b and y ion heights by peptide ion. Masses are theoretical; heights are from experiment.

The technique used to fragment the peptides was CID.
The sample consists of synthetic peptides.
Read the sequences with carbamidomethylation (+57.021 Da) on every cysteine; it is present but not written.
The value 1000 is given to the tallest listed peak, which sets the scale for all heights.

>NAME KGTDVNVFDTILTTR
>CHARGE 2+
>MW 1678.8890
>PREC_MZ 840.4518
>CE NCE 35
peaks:
  276.17(80) "y2"
  287.17(60) "b3"
  357.69(50) "b7^2"
  377.21(160) "y3"
  402.20(90) "b4"
  410.23(10) "y7^2"
  483.77(40) "y8^2"
  490.30(250) "y4"
  501.27(140) "b5"
  533.30(40) "y9^2"
  539.26(40) "b10^2"
  590.32(40) "y10^2"
  615.31(40) "b6"
  697.37(80) "y12^2"
  702.87(80) "b13^2"
  704.43(990) "y6"
  714.38(140) "b7"
  747.89(130) "y13^2"
  753.40(20) "b14^2"
  776.40(550) "y14^2"
  819.46(1000) "y7"
  861.45(190) "b8"
  966.53(930) "y8"
  976.47(390) "b9"
  1065.59(270) "y9"
  1077.52(50) "b10"
  1179.64(840) "y10"
  1190.61(160) "b11"
  1278.71(710) "y11"
  1303.69(90) "b12"
  1393.73(20) "y12"
  1404.74(60) "b13"
  1494.78(50) "y13"
  1505.78(30) "b14"
  1551.80(190) "y14"
END

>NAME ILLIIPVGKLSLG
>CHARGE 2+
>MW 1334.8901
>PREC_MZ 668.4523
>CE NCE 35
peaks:
  227.18(50) "b2"
  340.26(130) "b3"
  453.34(380) "b4"
  517.33(20) "y5"
  555.37(30) "y11^2"
  566.43(450) "b5"
  574.36(160) "y6"
  630.94(230) "b12^2"
  762.55(20) "b7"
  770.48(1000) "y8"
  883.56(210) "y9"
  947.67(10) "b9"
  996.65(70) "y10"
  1060.75(40) "b10"
  1109.73(40) "y11"
  1147.78(100) "b11"
END

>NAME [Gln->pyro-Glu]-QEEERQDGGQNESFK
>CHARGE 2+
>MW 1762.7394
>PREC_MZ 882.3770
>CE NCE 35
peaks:
  294.18(30) "y2"
  381.21(90) "y3"
  499.17(10) "b4"
  510.26(30) "y4"
  624.30(70) "y5"
  627.75(20) "b11^2"
  633.30(130) "y11^2"
  655.27(110) "b5"
  692.27(50) "b12^2"
  697.82(110) "y12^2"
  735.79(20) "b13^2"
  752.36(10) "y6"
  762.34(70) "y13^2"
  783.33(150) "b6"
  809.38(40) "y7"
  826.86(40) "y14^2"
  866.40(830) "y8"
  898.35(1000) "b7"
  955.38(70) "b8"
  981.43(130) "y9"
  1012.40(40) "b9"
  1109.49(10) "y10"
  1140.46(110) "b10"
  1254.50(60) "b11"
  1383.54(140) "b12"
  1470.57(80) "b13"
  1617.64(80) "b14"
END

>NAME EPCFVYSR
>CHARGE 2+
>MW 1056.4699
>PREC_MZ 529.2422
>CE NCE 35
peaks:
  175.12(100) "y1"
  227.10(30) "b2"
  262.15(210) "y2"
  262.64(30) "y4^2"
  336.18(30) "y5^2"
  387.13(30) "b3"
  416.19(330) "y6^2"
  425.21(900) "y3"
  464.72(80) "y7^2"
  524.28(1000) "y4"
  633.27(70) "b5"
  671.35(140) "y5"
  796.33(40) "b6"
  831.38(100) "y6"
  883.37(30) "b7"
  928.43(40) "y7"
END

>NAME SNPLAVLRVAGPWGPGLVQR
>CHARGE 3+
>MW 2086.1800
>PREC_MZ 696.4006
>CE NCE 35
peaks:
  303.18(19) "y2"
  335.21(56) "y6^2"
  363.72(19) "y7^2"
  402.25(56) "y3"
  412.22(37) "b4"
  426.26(56) "b8^2"
  456.76(37) "y8^2"
  475.79(93) "b9^2"
  483.26(56) "b5"
  505.28(537) "y9^2"
  511.31(148) "b10^2"
  515.33(19) "y4"
  533.79(1000) "y10^2"
  539.82(56) "b11^2"
  569.31(111) "y11^2"
  572.35(37) "y5"
  582.32(56) "b6"
  618.85(111) "y12^2"
  669.40(389) "y6"
  681.39(93) "b13^2"
  709.90(167) "b14^2"
  726.43(148) "y7"
  753.44(241) "y14^2"
  802.97(333) "y15^2"
  838.49(389) "y16^2"
  843.48(56) "b17^2"
  851.51(56) "b8"
  893.01(19) "b18^2"
  895.03(93) "y17^2"
  912.51(19) "y8"
  943.56(593) "y18^2"
  950.58(74) "b9"
  1009.56(56) "y9"
  1021.62(611) "b10"
  1066.58(315) "y10"
  1078.64(148) "b11"
  1137.62(19) "y11"
  1418.79(19) "b14"
END

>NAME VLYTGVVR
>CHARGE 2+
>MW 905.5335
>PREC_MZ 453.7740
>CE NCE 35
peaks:
  213.16(350) "b2"
  215.64(20) "y4^2"
  274.19(40) "y2"
  347.70(150) "y6^2"
  373.26(50) "y3"
  376.22(110) "b3"
  404.24(30) "y7^2"
  430.28(190) "y4"
  477.27(90) "b4"
  531.32(240) "y5"
  534.29(20) "b5"
  633.36(20) "b6"
  694.39(1000) "y6"
  807.47(40) "y7"
END

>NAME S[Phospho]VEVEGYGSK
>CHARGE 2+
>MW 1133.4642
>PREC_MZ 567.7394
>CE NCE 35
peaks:
  234.14(60) "y2"
  267.07(160) "b2"
  291.17(180) "y3"
  396.12(400) "b3"
  434.71(120) "y8^2"
  454.23(120) "y4"
  484.24(30) "y9^2"
  495.19(370) "b4"
  511.25(1000) "y5"
  624.23(210) "b5"
  640.29(710) "y6"
  681.25(20) "b6"
  739.36(650) "y7"
  844.31(60) "b7"
  868.40(470) "y8"
  901.33(30) "b8"
  988.37(30) "b9"
END

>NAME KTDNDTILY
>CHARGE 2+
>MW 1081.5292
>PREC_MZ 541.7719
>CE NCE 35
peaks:
  182.08(250) "y1"
  295.17(250) "y2"
  394.69(30) "b7^2"
  451.23(200) "b8^2"
  574.25(10) "b5"
  675.29(30) "b6"
  788.38(490) "b7"
  901.46(1000) "b8"
END